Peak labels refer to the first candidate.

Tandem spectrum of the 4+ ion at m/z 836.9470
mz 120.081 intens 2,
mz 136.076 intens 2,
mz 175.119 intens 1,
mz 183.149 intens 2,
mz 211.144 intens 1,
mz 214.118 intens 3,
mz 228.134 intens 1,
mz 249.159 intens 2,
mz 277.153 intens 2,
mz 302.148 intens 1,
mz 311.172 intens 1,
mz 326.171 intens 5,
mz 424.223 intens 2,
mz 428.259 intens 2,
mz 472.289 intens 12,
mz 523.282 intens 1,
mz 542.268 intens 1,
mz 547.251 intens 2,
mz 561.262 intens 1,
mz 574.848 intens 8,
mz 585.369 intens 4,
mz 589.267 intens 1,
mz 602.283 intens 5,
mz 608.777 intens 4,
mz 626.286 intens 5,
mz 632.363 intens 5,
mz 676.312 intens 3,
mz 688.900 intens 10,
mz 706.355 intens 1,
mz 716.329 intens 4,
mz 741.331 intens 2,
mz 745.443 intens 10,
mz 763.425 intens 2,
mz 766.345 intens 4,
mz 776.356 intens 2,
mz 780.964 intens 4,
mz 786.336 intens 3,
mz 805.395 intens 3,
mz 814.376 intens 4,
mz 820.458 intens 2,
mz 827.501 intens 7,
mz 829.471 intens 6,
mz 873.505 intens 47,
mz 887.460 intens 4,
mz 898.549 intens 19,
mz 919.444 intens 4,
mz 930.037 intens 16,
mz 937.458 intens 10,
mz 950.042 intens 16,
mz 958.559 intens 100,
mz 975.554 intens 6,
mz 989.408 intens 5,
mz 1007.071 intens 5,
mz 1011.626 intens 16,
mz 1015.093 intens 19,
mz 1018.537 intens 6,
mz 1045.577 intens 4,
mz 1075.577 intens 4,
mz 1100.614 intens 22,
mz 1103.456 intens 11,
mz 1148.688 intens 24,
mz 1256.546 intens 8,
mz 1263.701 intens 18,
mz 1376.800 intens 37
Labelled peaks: {"y1 +R": 175.119, "y4 +PIS": 472.289, "y5 +L": 585.369, "y7 +NK": 827.501, "y8 +A": 898.549, "y9 +L": 1011.626, "y10 +H": 1148.688, "y10^2": 574.848, "y11 +D": 1263.701, "y11^2": 632.363, "y12 +L": 1376.800, "y12^2": 688.900, "y13^2 +I": 745.443, "y14^2 +A": 780.964, "y16^2 +AN": 873.505, "y17^2 +L": 930.037, "y18^2 +G": 958.559, "y19^2 +L": 1015.093, "y21^2 +GN": 1100.614, "b2 +VN": 214.118, "b3 +P": 311.172, "y4-NH3^2": 228.134, "y15-NH3^2": 829.471, "y18-NH3^2": 950.042, "int PI-CO": 183.149, "int PI": 211.144, "int PID": 326.171, "int PIDFE": 602.283, "int PIDFEN": 716.329, "immonium F": 120.081}
Assignment: VNPIDFENSEGNLGLANAILDHLANKLPISR
Confidence: confident, 99%
Other possibilities: none
Error: +1.9 ppm
Matched intensity: 78%
Measured neutral mass: 3343.759 Da
Order not fixed by the main ion series: V1-N2, I4-E10, G11-N12, A16-N17, N25-K26, P28-S30

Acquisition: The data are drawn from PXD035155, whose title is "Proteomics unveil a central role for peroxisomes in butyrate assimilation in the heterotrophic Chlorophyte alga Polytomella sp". This sample is of Polytomella sp. SAG 198.80 origin. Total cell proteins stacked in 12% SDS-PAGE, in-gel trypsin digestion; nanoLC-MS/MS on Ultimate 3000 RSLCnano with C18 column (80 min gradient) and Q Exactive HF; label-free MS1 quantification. Digestion of the proteins employed trypsin. MS used: Q Exactive HF.